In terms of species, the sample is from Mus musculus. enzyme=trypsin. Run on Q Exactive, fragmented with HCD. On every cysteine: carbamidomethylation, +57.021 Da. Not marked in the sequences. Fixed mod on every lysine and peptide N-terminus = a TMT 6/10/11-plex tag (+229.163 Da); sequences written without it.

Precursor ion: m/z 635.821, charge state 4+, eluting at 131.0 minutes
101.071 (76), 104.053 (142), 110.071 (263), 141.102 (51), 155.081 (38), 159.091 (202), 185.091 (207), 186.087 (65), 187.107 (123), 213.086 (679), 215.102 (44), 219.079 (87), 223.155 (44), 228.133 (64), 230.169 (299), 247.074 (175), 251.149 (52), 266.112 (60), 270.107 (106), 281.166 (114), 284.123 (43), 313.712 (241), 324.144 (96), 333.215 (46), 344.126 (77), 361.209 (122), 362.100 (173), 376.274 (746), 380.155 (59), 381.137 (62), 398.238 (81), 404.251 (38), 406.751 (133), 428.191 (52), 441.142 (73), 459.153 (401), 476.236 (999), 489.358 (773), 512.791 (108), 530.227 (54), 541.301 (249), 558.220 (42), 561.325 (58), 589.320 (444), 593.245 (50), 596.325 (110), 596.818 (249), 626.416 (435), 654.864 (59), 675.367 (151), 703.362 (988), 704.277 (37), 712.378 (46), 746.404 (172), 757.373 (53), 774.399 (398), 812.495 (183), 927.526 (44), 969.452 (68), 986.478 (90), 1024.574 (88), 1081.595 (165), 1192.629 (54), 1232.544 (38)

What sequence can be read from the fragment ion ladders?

Taking the precursor at m/z 635.821 with its charge of 4+, we get a neutral mass of 2539.255 Da.

Beginning at water plus a proton (19.018), read the y ions from the C-terminus:
y1 376.274: +357.256 = K(+229.16)
y2 489.358: +113.084 = L/I
y3 626.416: +137.058 = H
y4 812.495: +186.079 = W
y5 927.526: +115.031 = D
y6 1024.574: +97.048 = P
y7 1081.595: +57.021 = G
Remainder from the last y ion to MH+: 1458.67 = unidentified residues

With a proton (1.007) as the starting point, the b ladder from the N-terminus reads:
b1 361.209: +360.202 = M with the terminal +229.16
b2 476.236: +115.027 = D
b3 589.320: +113.084 = L/I
b4 703.362: +114.042 = N
b5 774.399: +71.037 = A
b7 986.478: +212.079 = a gap consistent with D + P
b9 1232.544: +246.066 = a gap consistent with D + M

Across the two ladders, b 1232.544 to the complement of y 1081.595: 227.13 = a gap consistent with A + R, or L/I + N, or Q + V

Combined: MDLNA<212.079><246.066><227.13>GPDWHLK. These steps give only the mass of each gap. Each L may be isoleucine.

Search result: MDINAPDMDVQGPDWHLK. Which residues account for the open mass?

PD weighs 212.080, for the gap of 212.079.
MD weighs 246.067, for the gap of 246.066.
VQ weighs 227.127, for the gap of 227.13.
The whole peptide comes to 2539.261 Da, against 2539.255 measured.

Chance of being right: 99%
Annotation: 376.274 y1+ | 489.358 y2+ | 626.416 y3+ | 313.712 y3++ | 812.495 y4+ | 406.751 y4++ | 927.526 y5+ | 1024.574 y6+ | 512.791 y6++ | 1081.595 y7+ | 541.301 y7++ | 654.864 y9++ | 712.378 y10++ | 361.209 b1+ | 476.236 b2+ | 589.320 b3+ | 703.362 b4+ | 774.399 b5+ | 986.478 b7+ | 1232.544 b9+ | 398.238 y4-NH3++ | 1192.629 y8-NH3+ | 596.325 y8-H2O++ | 596.818 y8-NH3++ | 757.373 b5-NH3+ | 969.452 b7-NH3+ | 333.215 a1+ | 561.325 a3+ | 675.367 a4+ | 746.404 a5+ | 155.081 int GP | 185.091 int PD-CO | 186.087 int NA | 187.107 int DV-CO | 213.086 int PD | 215.102 int DV | 219.079 int DM-CO | 223.155 int HL-CO | 228.133 int IN | 247.074 int DM | 251.149 int HL | 270.107 int GPD | 284.123 int APD | 324.144 int WH | 344.126 int PDM | 362.100 int DMD | 459.153 int PDMD | 558.220 int PDMDV | 101.071 imm. Q | 104.053 imm. M | 110.071 imm. H | 159.091 imm. W | 230.169 tag ion